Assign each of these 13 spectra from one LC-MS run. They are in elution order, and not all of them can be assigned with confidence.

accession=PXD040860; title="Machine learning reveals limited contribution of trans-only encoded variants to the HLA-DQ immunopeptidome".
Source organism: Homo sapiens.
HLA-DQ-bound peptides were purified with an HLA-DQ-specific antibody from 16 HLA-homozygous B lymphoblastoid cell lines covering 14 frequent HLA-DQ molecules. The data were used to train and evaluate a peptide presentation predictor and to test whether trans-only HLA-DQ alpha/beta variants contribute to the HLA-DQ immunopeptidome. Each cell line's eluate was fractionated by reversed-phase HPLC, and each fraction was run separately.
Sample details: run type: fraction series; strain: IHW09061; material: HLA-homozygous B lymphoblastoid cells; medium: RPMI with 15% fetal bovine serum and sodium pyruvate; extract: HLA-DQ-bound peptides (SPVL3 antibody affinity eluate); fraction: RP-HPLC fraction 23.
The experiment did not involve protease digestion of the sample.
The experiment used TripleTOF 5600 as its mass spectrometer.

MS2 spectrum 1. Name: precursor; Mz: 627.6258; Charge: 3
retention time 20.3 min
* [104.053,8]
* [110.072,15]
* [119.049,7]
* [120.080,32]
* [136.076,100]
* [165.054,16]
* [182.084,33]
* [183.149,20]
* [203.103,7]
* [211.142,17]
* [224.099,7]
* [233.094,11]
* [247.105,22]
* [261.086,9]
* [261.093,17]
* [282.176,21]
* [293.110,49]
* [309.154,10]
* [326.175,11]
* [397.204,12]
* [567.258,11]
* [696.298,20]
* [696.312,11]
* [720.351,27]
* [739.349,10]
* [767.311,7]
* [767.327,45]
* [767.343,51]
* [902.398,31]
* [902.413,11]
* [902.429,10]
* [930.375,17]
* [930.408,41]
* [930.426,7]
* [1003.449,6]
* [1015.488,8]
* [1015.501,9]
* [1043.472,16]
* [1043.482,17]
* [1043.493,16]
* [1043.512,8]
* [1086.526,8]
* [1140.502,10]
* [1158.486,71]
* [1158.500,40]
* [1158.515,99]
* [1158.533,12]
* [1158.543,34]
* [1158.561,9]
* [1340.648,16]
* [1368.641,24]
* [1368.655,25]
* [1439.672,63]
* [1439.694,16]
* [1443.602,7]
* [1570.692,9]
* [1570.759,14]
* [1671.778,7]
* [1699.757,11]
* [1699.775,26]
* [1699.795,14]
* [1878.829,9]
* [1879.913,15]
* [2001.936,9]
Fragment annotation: 182.084 [y1 +Y], 567.258 [b5], 696.312 [b6 +E], 767.343 [b7 +A], 930.408 [b8 +Y], 1043.493 [b9 +I], 1158.515 [b10 +D], 1368.655 [b12 +PI], 1439.694 [b13 +A], 720.351 [b13(2+)], 1699.775 [b15 +ME], 293.110 [y2-18], 1140.502 [b10-18], 739.349 [a7], 902.413 [a8], 1015.501 [a9], 1671.778 [a15], 233.094 [internal-ME-28], 261.093 [internal-ME], 104.053 [M immonium], 110.072 [H immonium], 136.076 [Y immonium]
Possible identities:
  RHGSEEAYIDPIAMEY | 99%
Chemical formula: C82H121N21O28S
Calculated mass: 1879.8411 Da
Precursor mass error: +7.7 ppm
Bonds covered: 9 of 15
Neutral mass: 1879.856 Da

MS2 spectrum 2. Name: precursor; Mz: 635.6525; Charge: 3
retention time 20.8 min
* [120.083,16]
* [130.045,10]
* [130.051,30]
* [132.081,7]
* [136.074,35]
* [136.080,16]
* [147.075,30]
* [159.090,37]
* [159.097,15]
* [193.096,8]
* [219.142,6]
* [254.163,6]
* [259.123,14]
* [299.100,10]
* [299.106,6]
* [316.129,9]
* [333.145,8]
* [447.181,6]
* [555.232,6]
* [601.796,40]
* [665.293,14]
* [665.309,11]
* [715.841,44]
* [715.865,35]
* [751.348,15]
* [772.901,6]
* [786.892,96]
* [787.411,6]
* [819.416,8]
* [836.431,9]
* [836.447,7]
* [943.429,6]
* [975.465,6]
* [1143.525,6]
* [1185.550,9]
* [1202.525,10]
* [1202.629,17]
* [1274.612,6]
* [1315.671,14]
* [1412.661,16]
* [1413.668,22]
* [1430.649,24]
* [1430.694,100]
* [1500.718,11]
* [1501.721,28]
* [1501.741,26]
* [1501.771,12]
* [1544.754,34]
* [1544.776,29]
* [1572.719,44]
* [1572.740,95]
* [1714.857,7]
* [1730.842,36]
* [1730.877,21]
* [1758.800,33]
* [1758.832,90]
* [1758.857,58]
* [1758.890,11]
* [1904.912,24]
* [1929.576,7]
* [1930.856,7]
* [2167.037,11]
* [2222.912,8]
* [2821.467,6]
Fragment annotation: 147.075 [y1 +Q], 254.163 [b2 +RP], 601.796 [b10(2+)], 1315.671 [b11 +I], 1430.694 [b12 +D], 715.865 [b12(2+)], 1501.741 [b13 +A], 786.892 [b14(2+) +A], 1758.857 [b15 +W], 130.051 [y1-17], 316.129 [y2-17], 1730.842 [y15-18], 836.431 [b7-17], 1185.550 [b10-17], 1413.668 [b12-17], 136.074 [Y immonium], 159.090 [W immonium]
Possible identities:
  RPSERNLYADIDAAWQ | 90%
Chemical formula: C83H125N25O27
Calculated mass: 1903.9177 Da
Precursor mass error: +9.4 ppm
Bonds covered: 7 of 15
Neutral mass: 1903.936 Da

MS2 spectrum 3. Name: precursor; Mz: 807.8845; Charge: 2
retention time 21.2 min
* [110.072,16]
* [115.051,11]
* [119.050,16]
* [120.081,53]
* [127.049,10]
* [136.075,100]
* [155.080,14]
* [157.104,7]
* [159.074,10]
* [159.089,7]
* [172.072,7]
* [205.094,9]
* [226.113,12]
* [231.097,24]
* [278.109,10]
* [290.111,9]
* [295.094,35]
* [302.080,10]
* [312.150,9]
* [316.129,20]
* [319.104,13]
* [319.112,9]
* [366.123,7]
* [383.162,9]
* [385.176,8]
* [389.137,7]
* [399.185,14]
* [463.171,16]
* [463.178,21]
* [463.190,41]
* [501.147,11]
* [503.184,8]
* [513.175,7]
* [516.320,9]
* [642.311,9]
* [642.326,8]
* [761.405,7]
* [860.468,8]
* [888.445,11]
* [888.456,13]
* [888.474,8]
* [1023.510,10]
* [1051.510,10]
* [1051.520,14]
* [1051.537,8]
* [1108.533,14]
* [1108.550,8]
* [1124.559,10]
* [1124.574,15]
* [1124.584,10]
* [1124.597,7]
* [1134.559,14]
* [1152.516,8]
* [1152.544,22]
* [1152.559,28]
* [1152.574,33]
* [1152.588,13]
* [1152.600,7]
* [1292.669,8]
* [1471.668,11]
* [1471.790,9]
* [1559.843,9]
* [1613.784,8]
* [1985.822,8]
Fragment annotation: 295.094 [y2 +M[+15.9949]E], 463.190 [y4 +PA], 642.326 [b6], 888.456 [b8 +FV], 1051.520 [b9 +Y], 1152.574 [b10 +T], 231.097 [y2-64], 399.185 [y4-64], 1134.559 [b10-18], 159.074 [a2], 860.468 [a8], 1124.574 [a10], 120.081 [F immonium], 136.075 [Y immonium]
Possible identities:
  DAADIRFVYTPAM[+15.9949]E | 90%
Chemical formula: C71H107N17O24S
Calculated mass: 1613.7396 Da
Precursor mass error: +9.2 ppm
Bonds covered: 5 of 13
Neutral mass: 1613.754 Da

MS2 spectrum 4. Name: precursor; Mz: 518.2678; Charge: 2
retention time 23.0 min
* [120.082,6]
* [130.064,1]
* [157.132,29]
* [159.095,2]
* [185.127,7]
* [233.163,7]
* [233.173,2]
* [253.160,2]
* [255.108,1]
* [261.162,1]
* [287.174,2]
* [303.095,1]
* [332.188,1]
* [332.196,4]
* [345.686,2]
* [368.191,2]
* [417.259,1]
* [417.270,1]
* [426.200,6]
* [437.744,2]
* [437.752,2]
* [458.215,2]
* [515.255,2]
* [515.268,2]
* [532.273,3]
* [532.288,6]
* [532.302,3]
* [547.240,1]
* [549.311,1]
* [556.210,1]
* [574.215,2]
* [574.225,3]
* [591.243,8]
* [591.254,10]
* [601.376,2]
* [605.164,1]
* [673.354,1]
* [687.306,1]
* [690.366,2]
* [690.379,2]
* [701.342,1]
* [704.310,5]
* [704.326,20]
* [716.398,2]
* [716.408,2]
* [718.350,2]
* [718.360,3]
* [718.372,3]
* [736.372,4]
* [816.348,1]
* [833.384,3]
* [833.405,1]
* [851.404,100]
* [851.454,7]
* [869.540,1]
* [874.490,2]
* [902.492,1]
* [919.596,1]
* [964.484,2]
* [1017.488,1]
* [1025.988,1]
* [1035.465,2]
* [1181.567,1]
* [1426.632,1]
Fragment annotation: 591.254 [y4], 704.326 [y5 +L], 851.404 [y6 +F], 426.200 [y6(2+)], 964.484 [y7 +I], 185.127 [b2 +AI], 332.196 [b3 +F], 601.376 [b5 +LR], 716.408 [b6 +D], 902.492 [b7 +W], 574.225 [y4-17], 687.306 [y5-17], 833.384 [y6-18], 157.132 [a2], 874.490 [a7], 417.259 [internal-FLR], 458.215 [internal-RDW], 532.288 [internal-FLRD], 120.082 [F immonium]
Possible identities:
  AIFLRDWD | 98%
Chemical formula: C49H70N12O13
Calculated mass: 1034.5185 Da
Precursor mass error: +2.4 ppm
Bonds covered: 7 of 7
Neutral mass: 1034.521 Da

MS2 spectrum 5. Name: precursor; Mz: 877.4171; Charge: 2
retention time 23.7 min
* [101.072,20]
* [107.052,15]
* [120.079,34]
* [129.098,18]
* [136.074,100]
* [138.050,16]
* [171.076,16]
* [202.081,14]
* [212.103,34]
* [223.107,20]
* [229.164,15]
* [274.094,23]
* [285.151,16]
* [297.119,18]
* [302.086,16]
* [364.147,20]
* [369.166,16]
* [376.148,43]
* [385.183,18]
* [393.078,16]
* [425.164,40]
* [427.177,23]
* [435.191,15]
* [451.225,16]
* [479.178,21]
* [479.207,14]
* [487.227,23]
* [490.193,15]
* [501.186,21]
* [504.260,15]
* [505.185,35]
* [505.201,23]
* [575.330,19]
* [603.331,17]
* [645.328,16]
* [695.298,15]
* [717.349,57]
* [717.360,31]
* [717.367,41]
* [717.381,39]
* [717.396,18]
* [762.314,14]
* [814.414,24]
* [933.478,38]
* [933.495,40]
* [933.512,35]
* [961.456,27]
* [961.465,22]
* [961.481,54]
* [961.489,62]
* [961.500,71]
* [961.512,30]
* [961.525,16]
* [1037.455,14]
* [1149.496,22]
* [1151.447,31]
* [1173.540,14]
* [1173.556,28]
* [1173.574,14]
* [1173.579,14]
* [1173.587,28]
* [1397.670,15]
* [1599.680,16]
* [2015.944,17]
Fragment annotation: 1037.455 [y10], 504.260 [b4], 603.331 [b5 +V], 717.367 [b6 +N], 814.414 [b7 +P], 961.489 [b8 +F], 1173.574 [b10 +PD], 487.227 [b4-17], 575.330 [a5], 933.495 [a8], 376.148 [internal-PDY], 435.191 [internal-YEAA], 479.178 [internal-DYEA], 120.079 [F immonium], 136.074 [Y immonium]
Possible identities:
  ERAFVNPFPDYEAAAG | 90%
Chemical formula: C80H112N20O25
Calculated mass: 1752.8107 Da
Precursor mass error: +5.1 ppm
Bonds covered: 6 of 15
Neutral mass: 1752.820 Da

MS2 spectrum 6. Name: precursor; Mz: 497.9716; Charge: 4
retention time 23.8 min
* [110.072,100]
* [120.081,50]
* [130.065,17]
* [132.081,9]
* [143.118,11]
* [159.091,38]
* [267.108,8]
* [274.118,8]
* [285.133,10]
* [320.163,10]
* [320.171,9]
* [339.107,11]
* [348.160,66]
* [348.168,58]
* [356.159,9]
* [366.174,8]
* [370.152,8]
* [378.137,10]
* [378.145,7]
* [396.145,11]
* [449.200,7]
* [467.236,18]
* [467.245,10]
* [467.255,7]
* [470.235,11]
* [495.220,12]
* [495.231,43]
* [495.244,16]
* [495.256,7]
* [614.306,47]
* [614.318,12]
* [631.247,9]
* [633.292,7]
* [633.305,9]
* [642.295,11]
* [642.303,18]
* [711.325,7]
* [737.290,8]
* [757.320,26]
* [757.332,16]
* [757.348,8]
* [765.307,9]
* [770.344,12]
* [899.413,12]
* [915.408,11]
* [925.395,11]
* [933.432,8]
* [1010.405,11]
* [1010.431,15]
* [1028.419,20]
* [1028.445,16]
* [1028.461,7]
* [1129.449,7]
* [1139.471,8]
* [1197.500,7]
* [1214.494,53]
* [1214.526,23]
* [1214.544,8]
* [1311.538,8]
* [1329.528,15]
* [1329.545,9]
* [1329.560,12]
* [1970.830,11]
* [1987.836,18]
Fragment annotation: 470.235 [y5], 633.305 [y6 +Y], 770.344 [y7 +H], 899.413 [y8 +E], 1028.445 [y9 +E], 1214.526 [y10 +W], 1329.545 [y11 +D], 366.174 [b3 +EVH], 1010.431 [y9-18], 1311.538 [y11-18], 348.168 [b3-18], 495.231 [b4-18], 642.303 [b5-18], 757.332 [b6-18], 267.108 [internal-EH], 285.133 [internal-HF], 110.072 [H immonium], 120.081 [F immonium], 159.091 [W immonium]
Possible identities:
  EVHFFDWEEHYSHGLG | 99%
Chemical formula: C93H117N23O27
Calculated mass: 1987.8489 Da
Precursor mass error: +4.2 ppm
Bonds covered: 8 of 15
Neutral mass: 1987.857 Da

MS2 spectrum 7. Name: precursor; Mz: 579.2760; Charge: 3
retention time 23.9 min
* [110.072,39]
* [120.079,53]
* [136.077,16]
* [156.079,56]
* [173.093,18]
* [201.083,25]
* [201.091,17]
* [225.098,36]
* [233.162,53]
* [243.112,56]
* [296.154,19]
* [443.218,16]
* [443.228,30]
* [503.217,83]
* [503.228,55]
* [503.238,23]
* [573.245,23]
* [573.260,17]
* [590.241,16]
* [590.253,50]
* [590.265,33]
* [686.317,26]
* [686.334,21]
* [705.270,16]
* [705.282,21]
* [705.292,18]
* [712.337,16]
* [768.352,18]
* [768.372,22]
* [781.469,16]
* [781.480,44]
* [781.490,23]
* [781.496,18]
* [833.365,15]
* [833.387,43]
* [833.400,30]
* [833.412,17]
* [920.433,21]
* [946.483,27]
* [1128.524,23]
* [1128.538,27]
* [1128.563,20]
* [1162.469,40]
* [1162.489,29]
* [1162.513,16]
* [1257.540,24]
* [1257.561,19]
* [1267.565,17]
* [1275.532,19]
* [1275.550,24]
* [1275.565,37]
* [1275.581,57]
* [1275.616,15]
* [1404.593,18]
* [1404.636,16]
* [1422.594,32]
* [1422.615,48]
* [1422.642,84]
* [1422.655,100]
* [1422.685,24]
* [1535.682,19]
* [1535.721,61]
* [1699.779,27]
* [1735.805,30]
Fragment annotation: 156.079 [y1 +H], 243.112 [y2 +S], 503.228 [y4 +PY], 590.253 [y5 +S], 705.282 [y6 +D], 1162.489 [y9 +RDW], 1275.581 [y10 +L], 1422.642 [y11 +F], 1535.721 [y12 +I], 768.372 [y12(2+)], 201.083 [b2 +EA], 225.098 [y2-18], 573.245 [y9-17(2+)], 1257.561 [y10-18], 1404.636 [y11-18], 443.228 [b4-18], 1128.538 [b9-18], 173.093 [a2], 573.260 [precursor-18(3+)], 1735.805 [precursor], 110.072 [H immonium], 120.079 [F immonium], 136.077 [Y immonium]
Possible identities:
  EAIFLRDWDSPYSH | 99%
Chemical formula: C80H110N20O24
Calculated mass: 1734.8002 Da
Precursor mass error: +3.4 ppm
Bonds covered: 9 of 13
Neutral mass: 1734.806 Da

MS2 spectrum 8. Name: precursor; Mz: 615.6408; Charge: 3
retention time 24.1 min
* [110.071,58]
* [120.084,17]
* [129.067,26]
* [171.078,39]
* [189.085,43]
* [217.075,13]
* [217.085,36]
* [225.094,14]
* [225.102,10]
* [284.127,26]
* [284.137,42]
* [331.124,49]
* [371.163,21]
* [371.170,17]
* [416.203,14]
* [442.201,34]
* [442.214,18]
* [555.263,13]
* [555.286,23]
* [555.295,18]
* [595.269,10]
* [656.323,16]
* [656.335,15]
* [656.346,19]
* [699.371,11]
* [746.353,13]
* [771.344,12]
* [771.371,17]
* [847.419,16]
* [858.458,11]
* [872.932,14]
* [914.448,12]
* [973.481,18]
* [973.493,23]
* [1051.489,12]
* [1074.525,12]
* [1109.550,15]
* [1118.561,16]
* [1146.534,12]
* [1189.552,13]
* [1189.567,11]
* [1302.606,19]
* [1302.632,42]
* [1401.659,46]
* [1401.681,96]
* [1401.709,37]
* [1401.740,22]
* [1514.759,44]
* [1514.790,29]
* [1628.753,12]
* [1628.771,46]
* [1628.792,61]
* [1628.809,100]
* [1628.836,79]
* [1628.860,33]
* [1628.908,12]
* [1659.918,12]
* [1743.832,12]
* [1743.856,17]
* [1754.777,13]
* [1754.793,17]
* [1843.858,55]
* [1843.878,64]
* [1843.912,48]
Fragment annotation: 284.137 [y2 +HQ], 371.170 [y3 +S], 442.201 [y4 +A], 555.286 [y5 +L], 656.335 [y6 +T], 771.371 [y7 +D], 1146.534 [y10 +PFM], 1302.632 [y11 +R], 1401.681 [y12 +V], 1514.790 [y13 +L], 1628.809 [y14 +N], 1743.856 [y15 +D], 217.085 [b2 +TD], 331.124 [b3 +N], 699.371 [b6 +LVR], 1074.525 [b9 +PFM], 1189.567 [b10 +D], 129.067 [y1-18], 189.085 [a2], 110.071 [H immonium]
Possible identities:
  TDNLVRPFMDTLASHQ | 99%
Chemical formula: C79H125N23O26S
Calculated mass: 1843.8887 Da
Precursor mass error: +6.4 ppm
Bonds covered: 12 of 15
Neutral mass: 1843.901 Da

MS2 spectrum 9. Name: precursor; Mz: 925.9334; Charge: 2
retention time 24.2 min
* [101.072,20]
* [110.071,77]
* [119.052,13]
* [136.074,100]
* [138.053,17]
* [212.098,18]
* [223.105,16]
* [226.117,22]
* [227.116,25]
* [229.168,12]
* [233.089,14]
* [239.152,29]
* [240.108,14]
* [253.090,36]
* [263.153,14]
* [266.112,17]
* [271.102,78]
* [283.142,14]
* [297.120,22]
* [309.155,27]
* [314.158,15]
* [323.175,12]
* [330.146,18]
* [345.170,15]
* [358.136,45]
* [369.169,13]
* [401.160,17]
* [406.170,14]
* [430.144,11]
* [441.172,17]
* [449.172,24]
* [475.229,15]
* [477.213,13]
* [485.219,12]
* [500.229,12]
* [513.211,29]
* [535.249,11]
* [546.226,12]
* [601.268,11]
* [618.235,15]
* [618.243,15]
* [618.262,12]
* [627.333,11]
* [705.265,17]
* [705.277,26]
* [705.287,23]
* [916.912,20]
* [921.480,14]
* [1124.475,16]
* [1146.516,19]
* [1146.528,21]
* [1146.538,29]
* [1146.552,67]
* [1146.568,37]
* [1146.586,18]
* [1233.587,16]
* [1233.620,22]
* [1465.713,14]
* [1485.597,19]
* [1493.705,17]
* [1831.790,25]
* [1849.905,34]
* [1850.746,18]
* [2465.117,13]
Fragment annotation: 271.102 [y2 +HD], 358.136 [y3 +S], 618.243 [y5 +PY], 705.287 [y6 +S], 1146.552 [b9], 1233.587 [b10 +S], 1493.705 [b12 +PY], 253.090 [y2-18], 1465.713 [a12], 916.912 [precursor-18(2+)], 110.071 [H immonium], 136.074 [Y immonium]
Possible identities:
  EAIFLRDWDSPYSHD | 90%
Chemical formula: C84H115N21O27
Calculated mass: 1849.8271 Da
Precursor mass error: +13.6 ppm
Bonds covered: 4 of 14
Neutral mass: 1849.852 Da

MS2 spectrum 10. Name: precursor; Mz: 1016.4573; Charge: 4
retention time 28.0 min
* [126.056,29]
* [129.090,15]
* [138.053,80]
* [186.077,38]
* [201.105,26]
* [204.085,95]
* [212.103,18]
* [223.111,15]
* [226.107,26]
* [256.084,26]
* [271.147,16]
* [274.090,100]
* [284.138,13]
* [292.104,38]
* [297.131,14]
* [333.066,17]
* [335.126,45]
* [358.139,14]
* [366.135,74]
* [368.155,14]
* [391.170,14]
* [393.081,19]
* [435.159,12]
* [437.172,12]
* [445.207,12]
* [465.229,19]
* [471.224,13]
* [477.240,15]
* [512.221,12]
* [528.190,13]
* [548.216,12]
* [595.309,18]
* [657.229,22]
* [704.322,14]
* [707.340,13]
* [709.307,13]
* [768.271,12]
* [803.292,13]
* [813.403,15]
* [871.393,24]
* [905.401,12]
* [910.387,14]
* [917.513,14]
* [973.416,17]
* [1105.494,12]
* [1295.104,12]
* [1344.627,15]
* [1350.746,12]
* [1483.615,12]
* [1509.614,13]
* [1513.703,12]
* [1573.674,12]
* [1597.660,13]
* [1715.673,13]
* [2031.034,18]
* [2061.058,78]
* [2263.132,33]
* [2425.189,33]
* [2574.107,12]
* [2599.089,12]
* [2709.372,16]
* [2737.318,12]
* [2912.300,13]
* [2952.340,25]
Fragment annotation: no ion series assigned
Possible identities: not identified
Neutral mass: 4061.800 Da

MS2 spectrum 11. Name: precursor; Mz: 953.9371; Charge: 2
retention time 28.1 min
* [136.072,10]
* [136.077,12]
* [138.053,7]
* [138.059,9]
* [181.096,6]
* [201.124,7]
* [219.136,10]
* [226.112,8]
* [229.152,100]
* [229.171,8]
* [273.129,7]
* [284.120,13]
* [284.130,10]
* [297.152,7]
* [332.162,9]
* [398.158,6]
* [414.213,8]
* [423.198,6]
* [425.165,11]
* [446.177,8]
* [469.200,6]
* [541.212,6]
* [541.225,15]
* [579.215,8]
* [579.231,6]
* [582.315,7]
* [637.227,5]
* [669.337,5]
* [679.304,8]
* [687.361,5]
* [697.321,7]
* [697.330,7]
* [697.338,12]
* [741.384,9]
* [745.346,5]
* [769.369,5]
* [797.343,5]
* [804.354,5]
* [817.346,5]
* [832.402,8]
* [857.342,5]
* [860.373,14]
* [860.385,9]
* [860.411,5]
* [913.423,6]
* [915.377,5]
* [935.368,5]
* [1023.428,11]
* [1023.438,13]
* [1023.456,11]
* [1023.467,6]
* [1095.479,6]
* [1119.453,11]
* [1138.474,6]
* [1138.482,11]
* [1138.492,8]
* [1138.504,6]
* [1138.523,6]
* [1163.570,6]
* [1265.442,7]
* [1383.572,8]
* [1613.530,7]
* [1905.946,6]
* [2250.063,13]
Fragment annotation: 229.152 [y2 +PL], 769.369 [y8], 284.120 [b3 +DPA], 697.330 [b6 +YLH], 860.385 [b7 +Y], 1023.456 [b8 +Y], 1138.482 [b9 +D], 669.337 [a6], 297.152 [internal-PAGA], 414.213 [internal-YLH], 541.225 [internal-PAGAED], 579.215 [internal-HYYD], 136.077 [Y immonium]
Possible identities:
  DPAYLHYYDPAGAEDPL | 90%
Chemical formula: C88H119N19O29
Calculated mass: 1905.8421 Da
Precursor mass error: +9.2 ppm
Bonds covered: 6 of 16
Neutral mass: 1905.860 Da

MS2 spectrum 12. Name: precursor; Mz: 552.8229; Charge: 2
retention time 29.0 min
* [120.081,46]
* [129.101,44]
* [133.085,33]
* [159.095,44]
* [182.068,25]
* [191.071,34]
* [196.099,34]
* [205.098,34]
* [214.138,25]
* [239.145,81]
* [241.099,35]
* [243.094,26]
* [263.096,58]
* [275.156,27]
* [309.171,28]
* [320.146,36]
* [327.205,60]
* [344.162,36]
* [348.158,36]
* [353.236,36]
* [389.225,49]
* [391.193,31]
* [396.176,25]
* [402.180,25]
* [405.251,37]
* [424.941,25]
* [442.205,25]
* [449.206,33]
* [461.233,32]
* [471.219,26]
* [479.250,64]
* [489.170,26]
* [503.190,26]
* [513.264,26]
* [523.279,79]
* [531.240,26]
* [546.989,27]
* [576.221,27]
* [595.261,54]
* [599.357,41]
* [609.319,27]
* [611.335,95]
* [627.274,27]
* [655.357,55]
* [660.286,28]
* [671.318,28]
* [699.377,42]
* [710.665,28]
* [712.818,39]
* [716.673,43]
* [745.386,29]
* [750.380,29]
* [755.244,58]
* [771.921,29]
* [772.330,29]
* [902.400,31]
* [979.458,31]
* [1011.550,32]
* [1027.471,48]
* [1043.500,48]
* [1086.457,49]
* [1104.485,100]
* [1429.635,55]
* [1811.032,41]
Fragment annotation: no ion series assigned
Possible identities: unidentified
Neutral mass: 1103.631 Da

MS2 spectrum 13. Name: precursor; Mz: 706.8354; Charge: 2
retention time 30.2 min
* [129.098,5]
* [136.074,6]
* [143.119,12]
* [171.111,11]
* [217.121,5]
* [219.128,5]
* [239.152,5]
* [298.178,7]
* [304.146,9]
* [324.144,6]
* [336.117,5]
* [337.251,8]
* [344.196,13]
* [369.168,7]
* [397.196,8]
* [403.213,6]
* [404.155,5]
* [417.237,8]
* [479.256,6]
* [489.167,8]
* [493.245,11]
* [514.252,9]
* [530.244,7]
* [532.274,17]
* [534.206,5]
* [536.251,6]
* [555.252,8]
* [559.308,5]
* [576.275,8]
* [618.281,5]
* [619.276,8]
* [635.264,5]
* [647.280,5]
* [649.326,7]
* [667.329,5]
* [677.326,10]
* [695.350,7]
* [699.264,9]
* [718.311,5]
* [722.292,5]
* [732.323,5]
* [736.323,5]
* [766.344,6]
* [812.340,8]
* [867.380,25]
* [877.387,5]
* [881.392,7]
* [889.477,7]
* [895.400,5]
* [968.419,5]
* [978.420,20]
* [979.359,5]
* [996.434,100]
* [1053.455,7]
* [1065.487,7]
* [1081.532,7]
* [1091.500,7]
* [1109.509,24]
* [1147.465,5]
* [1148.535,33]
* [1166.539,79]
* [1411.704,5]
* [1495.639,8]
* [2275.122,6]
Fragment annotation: 304.146 [y3 +GLD], 417.237 [y4 +I], 881.392 [y8], 968.419 [y9 +S], 298.178 [b3 +TPV], 532.274 [b5 +FS], 695.350 [b6 +Y], 867.380 [b8 +GD], 996.434 [b9 +E], 1109.509 [b10 +I], 1166.539 [b11 +G], 677.326 [b6-18], 978.420 [b9-18], 1091.500 [b10-18], 1148.535 [b11-18], 171.111 [a2], 336.117 [internal-YGD], 344.196 [internal-PVF], 136.074 [Y immonium]
Possible identities:
  TPVFSYGDEIGLD | 99%
Chemical formula: C64H93N13O23
Calculated mass: 1411.6507 Da
Precursor mass error: +3.9 ppm
Bonds covered: 8 of 12
Neutral mass: 1411.656 Da